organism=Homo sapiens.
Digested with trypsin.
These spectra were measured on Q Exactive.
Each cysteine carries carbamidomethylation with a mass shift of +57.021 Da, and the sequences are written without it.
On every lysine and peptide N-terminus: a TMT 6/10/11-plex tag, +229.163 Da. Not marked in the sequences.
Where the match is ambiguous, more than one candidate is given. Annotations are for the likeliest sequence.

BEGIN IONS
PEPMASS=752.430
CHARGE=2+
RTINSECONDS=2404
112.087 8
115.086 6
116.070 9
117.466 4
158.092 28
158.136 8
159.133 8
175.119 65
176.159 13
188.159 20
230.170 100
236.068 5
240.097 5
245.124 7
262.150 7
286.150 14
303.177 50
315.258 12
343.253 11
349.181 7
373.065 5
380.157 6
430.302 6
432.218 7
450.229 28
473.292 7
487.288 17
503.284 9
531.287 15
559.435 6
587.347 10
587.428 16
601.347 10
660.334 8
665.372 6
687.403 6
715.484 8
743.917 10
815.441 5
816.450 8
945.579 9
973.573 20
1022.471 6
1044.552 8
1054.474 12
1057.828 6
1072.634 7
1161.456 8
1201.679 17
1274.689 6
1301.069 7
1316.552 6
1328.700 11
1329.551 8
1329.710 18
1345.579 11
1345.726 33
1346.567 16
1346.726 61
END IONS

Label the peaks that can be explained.
y1 +R 175.12
y2 +Q 303.18
y3 +E 432.22
y4 +V 531.29
y5 +E 660.33
b1 +K 587.43
b2 +Q 715.48
b4 +EE 973.57
b4++ 487.29
b5 +V 1072.63
b6 +E 1201.68
b6++ 601.35
b7++ +Q 665.37
y1-NH3 158.09
y2-NH3 286.15
a1 559.44
a4 945.58
precursor-NH3++ 743.92
immonium R-NH3 112.09
tag ion 230.17

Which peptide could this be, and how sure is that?
KQEEVEQR
ID confidence: confident, 99%

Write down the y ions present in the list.
y1, y2, y3, y4 and y5.